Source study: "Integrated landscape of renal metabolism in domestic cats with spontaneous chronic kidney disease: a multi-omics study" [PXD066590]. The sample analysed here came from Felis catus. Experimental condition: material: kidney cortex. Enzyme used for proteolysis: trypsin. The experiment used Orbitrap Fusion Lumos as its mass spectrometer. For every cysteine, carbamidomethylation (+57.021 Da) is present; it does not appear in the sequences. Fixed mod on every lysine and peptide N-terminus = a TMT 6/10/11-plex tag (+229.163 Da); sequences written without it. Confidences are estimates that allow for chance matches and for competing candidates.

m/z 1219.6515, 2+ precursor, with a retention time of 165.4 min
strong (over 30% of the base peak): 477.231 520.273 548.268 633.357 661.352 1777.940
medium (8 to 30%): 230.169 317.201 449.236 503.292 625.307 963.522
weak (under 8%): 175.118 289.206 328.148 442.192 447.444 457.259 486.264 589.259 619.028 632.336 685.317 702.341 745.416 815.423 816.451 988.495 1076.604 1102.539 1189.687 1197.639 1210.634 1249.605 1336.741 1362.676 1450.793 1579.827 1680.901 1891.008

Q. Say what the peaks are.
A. {"y1 +R": 175.12, "y4 +NTL": 503.29, "y5 +E": 632.34, "y6 +L": 745.42, "y7 +A": 816.45, "y8 +F": 963.52, "y9 +I": 1076.60, "y10 +L": 1189.69, "y11 +F": 1336.74, "y12 +N": 1450.79, "y13 +E": 1579.83, "y14 +T": 1680.90, "y15 +P": 1777.94, "y16 +I": 1891.01, "b1 +S": 317.20, "b2 +C": 477.23, "b3 +A": 548.27, "b4 +I": 661.35, "b7 +PTE": 988.50, "b8 +N": 1102.54, "b9 +F": 1249.61, "b10 +L": 1362.68, "y4-NH3": 486.26, "a1": 289.21, "a2": 449.24, "a3": 520.27, "a4": 633.36, "p-H2O++": 1210.63, "internal PTE": 328.15, "internal PTEN": 442.19, "internal PTENF": 589.26, "internal PTENFL": 702.34, "whole tag": 230.17}

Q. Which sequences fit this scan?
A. SCAIPTENFLIFALENTLR - very strong, 99%